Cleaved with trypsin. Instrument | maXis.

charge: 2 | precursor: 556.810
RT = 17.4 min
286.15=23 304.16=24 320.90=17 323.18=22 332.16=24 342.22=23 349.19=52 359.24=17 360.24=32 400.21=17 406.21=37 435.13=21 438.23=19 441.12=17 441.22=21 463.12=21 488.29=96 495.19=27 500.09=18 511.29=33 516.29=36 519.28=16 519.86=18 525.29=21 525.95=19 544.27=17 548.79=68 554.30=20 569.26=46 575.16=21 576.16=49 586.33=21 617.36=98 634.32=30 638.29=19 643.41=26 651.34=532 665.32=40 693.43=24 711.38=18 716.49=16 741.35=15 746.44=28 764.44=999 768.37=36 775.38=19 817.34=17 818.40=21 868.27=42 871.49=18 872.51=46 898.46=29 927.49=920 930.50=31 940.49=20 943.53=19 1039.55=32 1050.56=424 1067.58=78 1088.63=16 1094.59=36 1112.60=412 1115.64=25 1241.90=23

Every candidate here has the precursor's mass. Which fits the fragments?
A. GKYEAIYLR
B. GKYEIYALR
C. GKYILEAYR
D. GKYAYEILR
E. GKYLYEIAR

Answer: E (GKYLYEIAR).

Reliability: 99%
Ions assigned:
y3	359.24
y4	488.29
y5	651.34
y6	764.44
y7	927.49
b3	349.19
y5-17	634.32
b3-17	332.16
b5-18^2+	304.16
prec	1112.60
int(LYEI)	519.28
int(YLYE)	569.26